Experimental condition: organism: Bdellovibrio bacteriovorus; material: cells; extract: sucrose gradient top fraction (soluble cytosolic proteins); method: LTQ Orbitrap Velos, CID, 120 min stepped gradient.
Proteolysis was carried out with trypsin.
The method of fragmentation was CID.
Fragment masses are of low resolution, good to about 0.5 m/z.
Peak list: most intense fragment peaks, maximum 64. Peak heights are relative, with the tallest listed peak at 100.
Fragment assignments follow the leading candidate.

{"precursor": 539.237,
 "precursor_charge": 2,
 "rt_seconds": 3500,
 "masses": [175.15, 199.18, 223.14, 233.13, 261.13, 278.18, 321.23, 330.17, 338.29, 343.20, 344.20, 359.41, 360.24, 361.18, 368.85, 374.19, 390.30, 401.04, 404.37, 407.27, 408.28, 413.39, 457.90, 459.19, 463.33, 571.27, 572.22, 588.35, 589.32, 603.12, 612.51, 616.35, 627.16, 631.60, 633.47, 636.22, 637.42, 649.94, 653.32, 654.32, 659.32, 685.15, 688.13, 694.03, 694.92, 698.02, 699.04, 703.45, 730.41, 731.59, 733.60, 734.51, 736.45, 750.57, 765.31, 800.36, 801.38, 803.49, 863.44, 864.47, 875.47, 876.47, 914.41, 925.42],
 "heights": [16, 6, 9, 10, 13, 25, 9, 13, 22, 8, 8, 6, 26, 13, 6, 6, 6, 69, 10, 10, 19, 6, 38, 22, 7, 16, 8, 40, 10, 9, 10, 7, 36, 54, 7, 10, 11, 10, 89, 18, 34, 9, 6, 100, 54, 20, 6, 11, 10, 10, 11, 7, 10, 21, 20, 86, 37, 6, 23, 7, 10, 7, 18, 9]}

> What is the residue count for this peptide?
A total of 8 residues.

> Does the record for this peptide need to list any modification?
Yes, the following: oxidation on M3.

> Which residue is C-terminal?
R, arginine.

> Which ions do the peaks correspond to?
{"y1": 175.15, "y2": 338.29, "y5": 653.32, "y6": 800.36, "y6^2": 401.04, "y7": 914.41, "y7^2": 457.90, "b2": 278.18, "b2-NH3": 261.13, "b5-NH3": 636.22, "y3-H2O or b3-H2O": 407.27, "y3-NH3 or b3-NH3": 408.28, "y5 M+1": 654.32, "y6 M+1": 801.38}

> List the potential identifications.
  YNM(+15.99)DLSYR (95%)